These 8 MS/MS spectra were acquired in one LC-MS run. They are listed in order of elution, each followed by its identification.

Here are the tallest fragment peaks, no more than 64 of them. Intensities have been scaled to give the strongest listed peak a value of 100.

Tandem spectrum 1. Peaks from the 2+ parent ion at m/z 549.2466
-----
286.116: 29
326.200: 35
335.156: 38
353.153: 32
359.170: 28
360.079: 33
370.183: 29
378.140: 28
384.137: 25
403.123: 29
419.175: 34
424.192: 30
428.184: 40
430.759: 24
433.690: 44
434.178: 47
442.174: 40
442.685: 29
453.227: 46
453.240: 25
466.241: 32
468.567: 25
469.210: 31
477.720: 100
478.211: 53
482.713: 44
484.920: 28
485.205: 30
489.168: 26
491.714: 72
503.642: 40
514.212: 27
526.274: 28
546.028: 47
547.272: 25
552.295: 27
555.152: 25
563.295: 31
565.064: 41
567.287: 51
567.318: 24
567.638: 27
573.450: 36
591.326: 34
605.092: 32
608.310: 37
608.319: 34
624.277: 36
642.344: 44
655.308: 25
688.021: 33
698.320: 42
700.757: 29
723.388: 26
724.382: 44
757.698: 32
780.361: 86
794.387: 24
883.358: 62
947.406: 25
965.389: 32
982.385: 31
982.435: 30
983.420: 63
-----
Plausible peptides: {"DSGDGVTHNVP": "99%"}
Explained peaks: 466.241 y4, 567.287 y5, 723.388 y7, 883.358 b9, 442.174 b9^2, 982.435 b10, 491.714 b10^2, 965.389 b10-NH3, 482.713 b10-H2O^2

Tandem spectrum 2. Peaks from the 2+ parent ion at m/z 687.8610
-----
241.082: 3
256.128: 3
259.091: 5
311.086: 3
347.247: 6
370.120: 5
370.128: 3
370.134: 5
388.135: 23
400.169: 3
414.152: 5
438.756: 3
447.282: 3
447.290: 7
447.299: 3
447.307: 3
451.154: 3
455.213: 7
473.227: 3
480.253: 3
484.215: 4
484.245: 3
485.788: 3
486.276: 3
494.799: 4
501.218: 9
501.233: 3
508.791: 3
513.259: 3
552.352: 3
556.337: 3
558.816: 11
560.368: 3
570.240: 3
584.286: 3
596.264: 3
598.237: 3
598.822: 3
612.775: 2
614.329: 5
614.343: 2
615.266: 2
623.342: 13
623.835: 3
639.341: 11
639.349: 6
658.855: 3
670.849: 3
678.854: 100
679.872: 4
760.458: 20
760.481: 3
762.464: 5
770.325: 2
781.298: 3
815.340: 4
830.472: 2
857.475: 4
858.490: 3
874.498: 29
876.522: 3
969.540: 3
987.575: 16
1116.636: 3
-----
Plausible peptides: {"EEEINAELTAKK": "99%"}
Explained peaks: 447.290 y4, 560.368 y5, 760.458 y7, 874.498 y8, 987.575 y9, 1116.636 y10, 558.816 y10^2, 623.342 y11^2, 259.091 b2, 388.135 b3, 501.218 b4, 615.266 b5, 815.340 b7, 857.475 y8-NH3, 485.788 y9-NH3^2, 614.329 y11-H2O^2, 241.082 b2-H2O, 370.128 b3-H2O, 598.237 b5-NH3, 473.227 a4, 678.854 parent-H2O^2

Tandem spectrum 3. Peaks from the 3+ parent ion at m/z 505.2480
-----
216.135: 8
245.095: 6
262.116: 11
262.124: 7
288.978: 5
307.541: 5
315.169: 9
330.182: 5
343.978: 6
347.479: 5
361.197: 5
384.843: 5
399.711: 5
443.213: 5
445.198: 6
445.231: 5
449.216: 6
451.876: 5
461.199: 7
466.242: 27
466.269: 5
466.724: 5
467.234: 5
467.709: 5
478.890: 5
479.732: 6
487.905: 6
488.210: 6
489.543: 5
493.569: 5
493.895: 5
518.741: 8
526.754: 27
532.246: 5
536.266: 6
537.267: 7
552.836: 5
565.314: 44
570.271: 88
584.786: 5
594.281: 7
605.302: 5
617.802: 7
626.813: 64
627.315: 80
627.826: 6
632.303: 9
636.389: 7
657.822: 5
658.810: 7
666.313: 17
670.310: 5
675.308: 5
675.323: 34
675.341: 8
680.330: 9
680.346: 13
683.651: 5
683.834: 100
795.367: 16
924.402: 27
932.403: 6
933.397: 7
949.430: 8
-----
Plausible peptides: {"FNLSKEDDVRQY": "99%"}
Explained peaks: 466.242 y3, 565.314 y4, 680.330 y5, 795.367 y6, 924.402 y7, 526.754 y8^2, 570.271 y9^2, 626.813 y10^2, 683.834 y11^2, 262.116 b2, 949.430 b8, 449.216 y3-NH3, 617.802 y10-H2O^2, 675.323 y11-NH3^2, 245.095 b2-NH3, 932.403 b8-NH3, 594.281 b10-NH3^2, 657.822 b11-H2O^2, 216.135 int(SK), 315.169 int(NLS), 627.315 y10^2 13C

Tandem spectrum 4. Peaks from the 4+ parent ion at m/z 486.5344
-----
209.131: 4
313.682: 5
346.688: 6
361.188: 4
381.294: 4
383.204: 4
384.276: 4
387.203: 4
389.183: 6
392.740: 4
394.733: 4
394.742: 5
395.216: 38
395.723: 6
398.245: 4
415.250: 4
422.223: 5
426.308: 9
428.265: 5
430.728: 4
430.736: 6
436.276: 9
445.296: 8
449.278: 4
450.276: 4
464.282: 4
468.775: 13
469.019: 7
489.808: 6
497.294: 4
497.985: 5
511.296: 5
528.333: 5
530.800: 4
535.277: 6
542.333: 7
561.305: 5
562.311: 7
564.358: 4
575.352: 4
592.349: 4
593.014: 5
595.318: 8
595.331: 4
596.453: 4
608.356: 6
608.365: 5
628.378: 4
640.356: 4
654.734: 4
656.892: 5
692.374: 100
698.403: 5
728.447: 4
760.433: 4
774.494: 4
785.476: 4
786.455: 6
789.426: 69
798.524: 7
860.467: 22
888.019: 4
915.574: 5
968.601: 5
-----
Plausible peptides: {"APSTMKIKIIAPPERKY": "90%"}
Explained peaks: 595.318 y4, 692.374 y5, 346.688 y5^2, 789.426 y6, 395.216 y6^2, 860.467 y7, 430.736 y7^2, 728.447 y12^2, 888.019 y15^2, 592.349 y15^3, 468.775 y16^4, 542.333 b10^2, 450.276 b13^3, 422.223 y7-NH3^2, 785.476 y13-NH3^2, 361.188 int(TMK), 383.204 int(PER), 426.308 int(KIIA), 511.296 int(PERK), 608.356 int(PPERK)

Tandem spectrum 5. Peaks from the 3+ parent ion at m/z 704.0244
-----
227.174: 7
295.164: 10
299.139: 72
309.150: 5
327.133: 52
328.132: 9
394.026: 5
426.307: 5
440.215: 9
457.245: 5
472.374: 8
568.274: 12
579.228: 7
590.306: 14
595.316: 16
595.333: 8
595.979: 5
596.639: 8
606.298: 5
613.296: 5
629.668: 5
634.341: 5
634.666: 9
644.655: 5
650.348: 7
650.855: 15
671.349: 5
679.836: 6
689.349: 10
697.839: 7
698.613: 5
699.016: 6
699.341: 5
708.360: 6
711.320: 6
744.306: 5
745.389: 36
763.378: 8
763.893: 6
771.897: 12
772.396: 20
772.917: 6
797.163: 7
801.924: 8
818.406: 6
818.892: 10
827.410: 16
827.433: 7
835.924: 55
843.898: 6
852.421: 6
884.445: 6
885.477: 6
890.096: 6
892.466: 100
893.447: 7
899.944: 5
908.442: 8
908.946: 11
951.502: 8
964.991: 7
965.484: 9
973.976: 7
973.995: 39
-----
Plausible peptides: {"YYIQQDTKGDYQKALLY": "90%"}
Explained peaks: 295.164 y2, 650.348 y11^2, 771.897 y13^2, 835.924 y14^2, 892.466 y15^2, 973.995 y16^2, 327.133 b2, 440.215 b3, 568.274 b4, 908.442 b15^2, 964.991 b16^2, 699.341 y12-NH3^2, 763.378 y13-NH3^2, 827.410 y14-NH3^2, 965.484 y16-NH3^2, 899.944 b15-NH3^2, 299.139 a2, 227.174 int(LL), 426.307 int(KALL), 772.396 y13^2 13C, 908.946 b15^2 13C

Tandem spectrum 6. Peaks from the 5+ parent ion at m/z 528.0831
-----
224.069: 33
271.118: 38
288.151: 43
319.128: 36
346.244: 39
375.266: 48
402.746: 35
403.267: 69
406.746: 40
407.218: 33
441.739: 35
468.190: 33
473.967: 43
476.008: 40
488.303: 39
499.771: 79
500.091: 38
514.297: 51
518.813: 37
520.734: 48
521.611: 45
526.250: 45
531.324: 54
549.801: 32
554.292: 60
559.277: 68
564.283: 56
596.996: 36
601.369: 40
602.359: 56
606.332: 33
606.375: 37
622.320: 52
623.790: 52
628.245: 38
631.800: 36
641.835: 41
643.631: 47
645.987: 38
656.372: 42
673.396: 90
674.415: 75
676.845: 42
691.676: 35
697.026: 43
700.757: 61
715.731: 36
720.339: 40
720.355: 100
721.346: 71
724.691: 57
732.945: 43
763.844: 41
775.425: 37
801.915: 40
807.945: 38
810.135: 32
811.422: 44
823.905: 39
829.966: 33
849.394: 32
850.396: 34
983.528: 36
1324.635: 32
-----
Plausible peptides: {"MRFLGDEETVRKAMEAVAAQGKAK": "90%"}
Explained peaks: 346.244 y3, 403.267 y4, 531.324 y5, 602.359 y6, 673.396 y7, 829.966 y16^2, 697.026 y20^3, 288.151 b2, 720.355 b6, 849.394 b7, 514.297 y5-NH3, 656.372 y7-NH3, 271.118 b2-NH3, 823.905 b14-H2O^2, 407.218 a3, 850.396 b7 13C

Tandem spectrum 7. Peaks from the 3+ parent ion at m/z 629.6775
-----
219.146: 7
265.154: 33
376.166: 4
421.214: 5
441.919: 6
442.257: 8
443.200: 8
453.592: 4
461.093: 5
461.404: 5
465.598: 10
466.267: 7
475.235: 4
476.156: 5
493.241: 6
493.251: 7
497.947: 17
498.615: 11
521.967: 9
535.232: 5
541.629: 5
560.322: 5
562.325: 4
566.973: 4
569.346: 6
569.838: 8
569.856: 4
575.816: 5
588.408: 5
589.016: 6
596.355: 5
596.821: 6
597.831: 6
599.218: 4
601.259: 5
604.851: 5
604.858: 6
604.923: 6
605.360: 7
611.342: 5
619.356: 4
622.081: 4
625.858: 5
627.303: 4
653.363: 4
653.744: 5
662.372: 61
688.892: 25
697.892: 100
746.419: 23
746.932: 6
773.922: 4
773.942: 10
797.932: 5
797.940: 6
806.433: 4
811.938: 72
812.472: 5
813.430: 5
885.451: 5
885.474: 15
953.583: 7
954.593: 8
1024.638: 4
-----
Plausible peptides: {"GGAKRVIISAPSADAPMFV": "90%"}
Explained peaks: 265.154 y2, 493.251 y4, 569.346 b6, 953.583 b10, 604.858 b13^2, 662.372 b14^2, 697.892 b15^2, 746.419 b16^2, 811.938 b17^2, 885.474 b18^2, 475.235 y4-H2O, 596.355 b13-NH3^2, 653.363 b14-H2O^2, 688.892 b15-H2O^2, 376.166 int(PMF), 605.360 b13^2 13C, 954.593 b10 13C

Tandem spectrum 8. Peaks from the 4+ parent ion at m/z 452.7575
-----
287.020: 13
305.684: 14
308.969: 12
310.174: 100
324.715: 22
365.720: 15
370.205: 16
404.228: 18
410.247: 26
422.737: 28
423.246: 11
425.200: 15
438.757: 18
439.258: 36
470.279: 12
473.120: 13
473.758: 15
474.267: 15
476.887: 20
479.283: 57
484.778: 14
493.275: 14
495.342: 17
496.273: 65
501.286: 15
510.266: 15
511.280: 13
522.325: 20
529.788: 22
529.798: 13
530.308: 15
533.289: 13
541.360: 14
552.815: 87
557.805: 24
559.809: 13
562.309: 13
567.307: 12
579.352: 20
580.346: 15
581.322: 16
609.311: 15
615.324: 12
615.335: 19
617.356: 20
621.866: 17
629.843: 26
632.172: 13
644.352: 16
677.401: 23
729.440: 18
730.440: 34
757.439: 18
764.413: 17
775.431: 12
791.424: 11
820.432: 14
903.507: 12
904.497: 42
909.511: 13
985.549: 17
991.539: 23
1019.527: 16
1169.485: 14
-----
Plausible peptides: {"IDLKDRPFFPGLVKY": "90%"}
Explained peaks: 310.174 y2, 522.325 y4, 579.352 y5, 985.549 b8, 493.275 b8^2, 615.335 b10^2, 567.307 b5-H2O, 557.805 b9-H2O^2

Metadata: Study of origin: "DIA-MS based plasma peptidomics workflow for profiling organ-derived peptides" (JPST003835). The sample originates from Mus musculus. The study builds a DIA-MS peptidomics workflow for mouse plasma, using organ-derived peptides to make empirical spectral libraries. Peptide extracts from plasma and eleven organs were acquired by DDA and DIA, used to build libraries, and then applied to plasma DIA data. The sample: material: muscle; extract: endogenous peptide extract. Was there a digestion step? No, the peptides were measured without protease treatment. What were the spectra measured on? timsTOF HT.